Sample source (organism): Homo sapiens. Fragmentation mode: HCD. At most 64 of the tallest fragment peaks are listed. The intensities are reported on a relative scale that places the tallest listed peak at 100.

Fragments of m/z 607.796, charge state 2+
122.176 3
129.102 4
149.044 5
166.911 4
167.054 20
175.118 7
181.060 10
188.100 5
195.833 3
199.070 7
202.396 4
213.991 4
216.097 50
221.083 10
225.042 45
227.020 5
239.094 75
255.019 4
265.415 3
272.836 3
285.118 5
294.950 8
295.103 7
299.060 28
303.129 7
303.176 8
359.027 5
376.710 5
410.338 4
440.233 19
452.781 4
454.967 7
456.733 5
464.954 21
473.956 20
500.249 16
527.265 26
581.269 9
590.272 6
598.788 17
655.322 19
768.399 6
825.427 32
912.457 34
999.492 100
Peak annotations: y1 = 175.12; y2 = 303.18; y3 = 440.23; y4 = 527.27; y5 = 655.32; y6 = 768.40; y7 = 825.43; y8 = 912.46; y8^2 = 456.73; y9 = 999.49; y9^2 = 500.25; b2 = 216.10; b3 = 303.13; b2-NH3 = 199.07; b3-H2O = 285.12; a2 = 188.10; precursor-H2O^2 = 598.79
Best match: SQSSGLQSHQR - high, 99%
Formula: C47H79N19O19 | From protein: Zinc finger protein 227 (ZNF227, Q86WZ6) | Taxon: Homo sapiens | Residues whose order the peaks leave open: S1-Q2